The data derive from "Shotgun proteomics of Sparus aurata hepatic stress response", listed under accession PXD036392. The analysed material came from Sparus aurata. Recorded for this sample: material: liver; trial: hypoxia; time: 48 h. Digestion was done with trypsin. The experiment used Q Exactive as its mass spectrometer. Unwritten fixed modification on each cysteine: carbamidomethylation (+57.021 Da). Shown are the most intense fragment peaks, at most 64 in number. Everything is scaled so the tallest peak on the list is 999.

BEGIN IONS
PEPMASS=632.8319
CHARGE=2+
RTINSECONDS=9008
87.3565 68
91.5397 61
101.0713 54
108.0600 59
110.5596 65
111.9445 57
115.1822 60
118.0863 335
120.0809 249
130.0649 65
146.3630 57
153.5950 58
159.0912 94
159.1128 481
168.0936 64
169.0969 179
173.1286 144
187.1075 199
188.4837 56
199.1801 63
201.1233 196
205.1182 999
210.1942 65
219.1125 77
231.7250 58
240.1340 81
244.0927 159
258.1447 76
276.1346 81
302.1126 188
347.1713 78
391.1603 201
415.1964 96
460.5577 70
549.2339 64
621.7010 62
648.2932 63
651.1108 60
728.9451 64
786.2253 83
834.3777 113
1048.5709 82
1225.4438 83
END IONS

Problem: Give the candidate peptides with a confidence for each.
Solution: VSAFQDWILSV (confidence 0.99)

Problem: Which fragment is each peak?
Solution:
205.12,y2
159.11,a2
118.09,y1
120.08,immonium F
391.16,internal FQD
187.11,b2
201.12,internal LS
302.11,internal DW
169.10,b2-H2O
244.09,internal QD
173.13,internal LS-CO
834.38,b7
415.20,internal DWI
159.09,immonium W
240.13,b3-H2O
276.13,internal FQ
347.17,internal AFQ
219.11,internal AF
258.14,b3
648.29,b6
101.07,immonium Q

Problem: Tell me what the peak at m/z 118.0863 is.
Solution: Assignment for m/z 118.0863: y1, i.e. the last residue (V), charge 1+.